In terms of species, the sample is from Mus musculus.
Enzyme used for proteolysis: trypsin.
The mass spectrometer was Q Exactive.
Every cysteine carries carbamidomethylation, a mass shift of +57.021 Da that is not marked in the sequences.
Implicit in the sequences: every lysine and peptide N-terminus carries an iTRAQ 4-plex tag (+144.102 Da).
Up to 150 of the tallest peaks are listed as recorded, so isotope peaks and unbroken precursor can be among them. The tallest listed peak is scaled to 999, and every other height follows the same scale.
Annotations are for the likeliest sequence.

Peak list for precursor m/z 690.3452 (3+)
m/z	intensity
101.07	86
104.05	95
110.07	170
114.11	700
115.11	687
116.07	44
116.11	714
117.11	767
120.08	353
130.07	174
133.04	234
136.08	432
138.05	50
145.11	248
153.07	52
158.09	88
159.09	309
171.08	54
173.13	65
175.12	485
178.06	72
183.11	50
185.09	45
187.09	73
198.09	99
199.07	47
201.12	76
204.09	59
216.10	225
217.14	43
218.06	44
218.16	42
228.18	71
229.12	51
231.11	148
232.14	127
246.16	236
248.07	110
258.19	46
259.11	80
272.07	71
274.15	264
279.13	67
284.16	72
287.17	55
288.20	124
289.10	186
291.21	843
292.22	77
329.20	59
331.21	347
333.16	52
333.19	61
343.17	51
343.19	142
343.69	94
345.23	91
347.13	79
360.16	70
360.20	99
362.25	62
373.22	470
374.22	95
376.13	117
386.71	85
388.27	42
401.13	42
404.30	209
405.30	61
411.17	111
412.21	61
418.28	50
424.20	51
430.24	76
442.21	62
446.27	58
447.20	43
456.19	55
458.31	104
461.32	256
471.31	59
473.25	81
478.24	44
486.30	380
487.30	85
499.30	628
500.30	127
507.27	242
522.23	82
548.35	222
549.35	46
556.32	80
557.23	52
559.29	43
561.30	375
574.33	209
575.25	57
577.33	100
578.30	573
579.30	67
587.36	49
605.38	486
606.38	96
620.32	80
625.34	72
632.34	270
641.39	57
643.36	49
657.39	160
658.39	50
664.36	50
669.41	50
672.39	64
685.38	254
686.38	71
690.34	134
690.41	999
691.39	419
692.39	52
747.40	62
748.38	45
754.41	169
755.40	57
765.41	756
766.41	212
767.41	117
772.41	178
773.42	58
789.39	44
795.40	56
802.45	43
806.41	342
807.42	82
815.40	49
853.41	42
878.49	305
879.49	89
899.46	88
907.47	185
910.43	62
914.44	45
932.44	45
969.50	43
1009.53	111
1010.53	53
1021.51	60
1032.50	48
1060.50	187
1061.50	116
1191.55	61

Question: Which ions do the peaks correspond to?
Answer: 291.21 y1+ +K; 404.30 y2+ +L; 461.32 y3+ +G; 548.35 y4+ +S; 605.38 y5+ +G; 765.41 y6+ +C; 878.49 y7+ +I; 1009.53 y8+ +M; 232.14 b1+ +S; 331.21 b2+ +V; 499.30 b4+ +PA; 685.38 b5+ +W; 772.41 b6+ +S; 932.44 b7+ +C; 1060.50 b8+ +Q; 1191.55 b9+ +M; 587.36 y5-H2O+; 747.40 y6-H2O+; 748.38 y6-NH3+; 754.41 b6-H2O+; 914.44 b7-H2O+; 471.31 a4+; 657.39 a5+; 1032.50 a8+; 690.34 p+++; 376.13 int(SCQ); 442.21 int(PAWS); 101.07 Q immonium; 104.05 M immonium; 133.04 C(cam) immonium; 159.09 W immonium; 145.11 tag ion; 114.11 reporter ion; 115.11 reporter ion; 116.11 reporter ion; 117.11 reporter ion; 292.22 y1+ iso1; 405.30 y2+ iso1; 500.30 b4+ iso1; 549.35 y4+ iso1; 606.38 y5+ iso1; 658.39 a5+ iso1; 686.38 b5+ iso1; 755.40 b6-H2O+ iso1; 766.41 y6+ iso1; 767.41 y6+ iso2; 773.42 b6+ iso1; 879.49 y7+ iso1; 1010.53 y8+ iso1; 1061.50 b8+ iso1

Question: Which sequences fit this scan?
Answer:
  SVPAWSCQMICGSGLK: near certain

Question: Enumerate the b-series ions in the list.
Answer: b1, b2, b4, b5, b6, b7, b8 and b9.